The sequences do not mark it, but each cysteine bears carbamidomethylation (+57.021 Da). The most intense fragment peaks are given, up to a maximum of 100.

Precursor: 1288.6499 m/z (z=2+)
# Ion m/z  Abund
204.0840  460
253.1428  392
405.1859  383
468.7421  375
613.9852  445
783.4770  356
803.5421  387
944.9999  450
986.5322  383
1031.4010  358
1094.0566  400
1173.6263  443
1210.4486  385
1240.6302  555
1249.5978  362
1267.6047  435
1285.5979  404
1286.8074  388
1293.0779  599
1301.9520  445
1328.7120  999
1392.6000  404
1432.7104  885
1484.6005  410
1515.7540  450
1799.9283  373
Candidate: NLYWAESGDLVAIASDTSFYILK
Chance of being right: 60%
Alternatives: something else [40%]
Neutral mass: 2575.285 Da
Peaks accounted for:
| m/z | ion |
|---|---|
| 986.5322 | y8 |
| 1328.7120 | y12 |
| 1799.9283 | y17 |
| 1432.7104 | b13 |
| 1240.6302 | y11-NH3 |

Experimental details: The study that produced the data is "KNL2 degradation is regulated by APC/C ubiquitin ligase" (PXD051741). The sample was prepared from Arabidopsis thaliana. Experimental condition: extract: IgG bead affinity purification, in-gel tryptic digest. Protease used: trypsin. The measurements were made on maXis.